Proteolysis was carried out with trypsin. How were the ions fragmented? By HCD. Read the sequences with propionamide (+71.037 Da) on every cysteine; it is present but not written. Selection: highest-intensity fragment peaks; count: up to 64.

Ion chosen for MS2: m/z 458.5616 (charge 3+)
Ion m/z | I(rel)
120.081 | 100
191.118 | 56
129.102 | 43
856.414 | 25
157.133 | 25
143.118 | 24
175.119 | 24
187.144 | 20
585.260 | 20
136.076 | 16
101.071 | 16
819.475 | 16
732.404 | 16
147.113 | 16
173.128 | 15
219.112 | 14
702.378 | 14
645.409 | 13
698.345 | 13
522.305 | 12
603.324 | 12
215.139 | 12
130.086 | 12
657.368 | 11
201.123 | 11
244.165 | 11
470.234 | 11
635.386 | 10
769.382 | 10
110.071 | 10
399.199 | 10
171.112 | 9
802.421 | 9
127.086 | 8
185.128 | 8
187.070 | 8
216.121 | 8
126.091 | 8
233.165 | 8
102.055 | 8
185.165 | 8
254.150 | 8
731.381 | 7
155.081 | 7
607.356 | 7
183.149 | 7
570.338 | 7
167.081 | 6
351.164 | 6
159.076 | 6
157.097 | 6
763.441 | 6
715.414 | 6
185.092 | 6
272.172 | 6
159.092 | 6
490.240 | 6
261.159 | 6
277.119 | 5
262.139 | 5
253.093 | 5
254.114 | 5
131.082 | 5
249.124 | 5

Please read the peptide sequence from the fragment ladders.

The precursor, m/z 458.5616 with charge state 3+, has neutral mass 1372.663 Da.

y ions, from the C-terminus, starting at water plus a proton (19.018):
y1 147.113: +128.095 = K
y2 262.139: +115.026 = D
y3 399.199: +137.060 = H
y4 470.234: +71.035 = A
y5 585.260: +115.026 = D
y6 698.345: +113.085 = L/I
y7 769.382: +71.037 = A
y8 856.414: +87.032 = S
The whole peptide (MH+) lies 517.26 above the last y ion, matching a gap (residues unknown)

From these steps alone: <517.26>SALDAHDK. L stands for leucine or isoleucine, which have the same mass.

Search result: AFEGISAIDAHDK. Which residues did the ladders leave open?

517.26 = AFEGI (calculated 517.254)
Total: 1372.662 Da calculated, 1372.663 Da from the precursor.

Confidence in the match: 99%
Fragment matches: 120.081 (Imm-F), 191.118 (a2+), 129.102 (y1-H2O+), 856.414 (y8+), 585.260 (y5+), 147.113 (y1+), 219.112 (b2+), 698.345 (y6+), 130.086 (y1-NH3+), 470.234 (y4+), 769.382 (y7+), 110.071 (Imm-H), 399.199 (y3+), 102.055 (Imm-E), 262.139 (y2+)